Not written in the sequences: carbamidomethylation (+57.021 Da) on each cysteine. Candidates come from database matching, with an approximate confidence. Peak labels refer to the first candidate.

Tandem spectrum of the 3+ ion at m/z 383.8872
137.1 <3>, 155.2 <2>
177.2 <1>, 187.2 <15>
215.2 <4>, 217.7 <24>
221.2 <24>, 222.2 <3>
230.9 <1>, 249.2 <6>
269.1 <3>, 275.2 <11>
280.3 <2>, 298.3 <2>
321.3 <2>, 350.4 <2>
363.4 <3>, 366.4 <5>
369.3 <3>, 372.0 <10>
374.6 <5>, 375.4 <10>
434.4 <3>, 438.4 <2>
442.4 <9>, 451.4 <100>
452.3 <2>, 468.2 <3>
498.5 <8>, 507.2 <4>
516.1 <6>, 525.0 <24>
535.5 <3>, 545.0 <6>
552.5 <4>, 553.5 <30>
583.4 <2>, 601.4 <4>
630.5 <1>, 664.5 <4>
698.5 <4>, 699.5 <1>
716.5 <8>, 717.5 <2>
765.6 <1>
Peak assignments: y1 (155.2), y3(2+) (217.7), a2 (221.2), b2 (249.2), y4(2+) (275.2), y2 (321.3), y3 (434.4), y7-H2O(2+) (442.4), y7(2+) (451.4), b8(2+) (498.5), y8(2+) (525.0), b5 (601.4), y5 (664.5), b6-H2O (698.5), b6-H2O+i (699.5), b6 (716.5), b6+i (717.5)
Likeliest peptide: TFTK[Label:13C(6)15N(2)]DDIR[Label:13C(6)15N(4)]K[Label:13C(6)15N(2)]
Reliability: 99%
Not ruled out: none
Mods: a heavy SILAC label on K4, a heavy SILAC label on R8 and a heavy SILAC label on K9 | Formula: C31[13C]18H82N6[15N]8O16 | Calculated mass: 1148.6400 Da | Mass error: -0.2 ppm

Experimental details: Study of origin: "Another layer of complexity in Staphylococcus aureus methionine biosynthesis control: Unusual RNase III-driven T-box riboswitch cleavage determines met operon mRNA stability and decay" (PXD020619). Sample from Staphylococcus aureus subsp. aureus str. Newman. The sample: strain: Newman; material: cells; medium: chemically defined medium without methionine; treatment: methionine addition after methionine deprivation; dose: 10 mM methionine. The protease used was trypsin. Fragment m/z values are accurate only to about 0.5.